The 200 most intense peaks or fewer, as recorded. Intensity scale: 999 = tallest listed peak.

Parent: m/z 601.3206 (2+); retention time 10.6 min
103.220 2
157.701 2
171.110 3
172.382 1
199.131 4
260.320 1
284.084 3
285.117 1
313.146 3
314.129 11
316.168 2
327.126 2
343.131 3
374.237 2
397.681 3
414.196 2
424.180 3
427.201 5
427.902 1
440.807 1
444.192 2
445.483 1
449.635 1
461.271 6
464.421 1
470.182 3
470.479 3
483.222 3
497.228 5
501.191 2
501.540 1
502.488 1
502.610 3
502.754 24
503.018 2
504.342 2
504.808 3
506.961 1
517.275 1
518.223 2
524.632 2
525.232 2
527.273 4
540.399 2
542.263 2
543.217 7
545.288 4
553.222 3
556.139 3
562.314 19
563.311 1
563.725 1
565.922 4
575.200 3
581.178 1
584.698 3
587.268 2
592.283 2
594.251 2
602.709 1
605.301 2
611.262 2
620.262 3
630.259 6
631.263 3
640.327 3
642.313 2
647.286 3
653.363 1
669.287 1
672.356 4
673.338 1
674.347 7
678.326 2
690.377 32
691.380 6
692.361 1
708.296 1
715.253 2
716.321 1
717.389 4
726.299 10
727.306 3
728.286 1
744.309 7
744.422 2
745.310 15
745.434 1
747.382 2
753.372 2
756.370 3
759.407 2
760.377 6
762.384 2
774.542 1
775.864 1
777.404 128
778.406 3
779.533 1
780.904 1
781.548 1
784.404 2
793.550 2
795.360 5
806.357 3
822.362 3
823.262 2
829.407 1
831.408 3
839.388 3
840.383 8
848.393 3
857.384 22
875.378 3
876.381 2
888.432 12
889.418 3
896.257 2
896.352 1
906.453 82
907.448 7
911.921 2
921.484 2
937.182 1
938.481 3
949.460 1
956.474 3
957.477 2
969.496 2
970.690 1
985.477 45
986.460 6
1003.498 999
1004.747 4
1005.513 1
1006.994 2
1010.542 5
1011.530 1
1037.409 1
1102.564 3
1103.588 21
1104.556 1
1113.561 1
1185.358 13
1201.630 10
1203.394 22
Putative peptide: VVPESQTSNIK
ID confidence: secure
Alternative assignments: none
Calculated mass: 1200.6350 Da | Error: -7.0 ppm | Source protein: Succinate dehydrogenase [ubiquinone] iron-sulfur subunit, mitochondrial (PDIGIT_LOCUS14779, A0A9W4USW5) | Location: 56-66 | Neutral mass: 1200.627 Da
Matched peaks: 374.237 (y3), 461.271 (y4), 562.314 (y5), 690.377 (y6), 777.404 (y7), 906.453 (y8), 1003.498 (y9), 1102.564 (y10), 640.327 (b6), 545.288 (y5-17), 672.356 (y6-18), 673.338 (y6-17), 760.377 (y7-17), 888.432 (y8-18), 889.418 (y8-17), 985.477 (y9-18), 986.460 (y9-17), 1201.630 (prec), 691.380 (y6 M+1), 778.406 (y7 M+1)

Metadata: Organism: Periconia digitata. The sample: strain: Y3 (CNCM I-4278); material: mycelium. The proteins were cleaved with trypsin. Spectrometer: timsTOF Pro.